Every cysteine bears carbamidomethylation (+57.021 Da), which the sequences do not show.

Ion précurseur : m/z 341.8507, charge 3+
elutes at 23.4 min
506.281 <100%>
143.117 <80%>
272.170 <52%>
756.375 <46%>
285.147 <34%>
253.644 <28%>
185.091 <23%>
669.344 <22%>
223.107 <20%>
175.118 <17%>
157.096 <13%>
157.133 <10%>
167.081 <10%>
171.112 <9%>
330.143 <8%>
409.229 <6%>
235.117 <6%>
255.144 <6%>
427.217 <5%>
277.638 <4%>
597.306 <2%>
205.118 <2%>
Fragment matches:
175.118 y1
272.170 y2
409.229 y3
205.118 y3^2
506.281 y4
253.644 y4^2
669.344 y5
756.375 y6
427.217 y7^2
285.147 y7^3
171.112 b2
255.144 y2-NH3
597.306 b6-H2O
143.117 a2
157.096 internal-PS-CO
167.081 internal-PS-H2O
185.091 internal-PS
235.117 internal-PH
Proposed peptides:
1) GLPSYPHPR (99%)
Modifications: none | Theoretical neutral mass: 1022.5298 Da | Precursor mass error: +0.5 ppm | Cleavages seen: 7 of 8 | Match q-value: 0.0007 | Precursor neutral mass: 1022.530 Da

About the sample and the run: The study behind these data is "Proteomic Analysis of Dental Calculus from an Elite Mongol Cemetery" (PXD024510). Dental calculus demineralised and proteins extracted by SP3 modified for calculus, trypsin digestion; nanoLC on C18 HSS T3 column, Q Exactive or Q Exactive HF, data-dependent top-12 HCD. Recorded for this sample: organism: Homo sapiens; material: dental calculus (archaeological); extract: SP3 protein extraction, trypsin digest. Digestion of the proteins employed trypsin.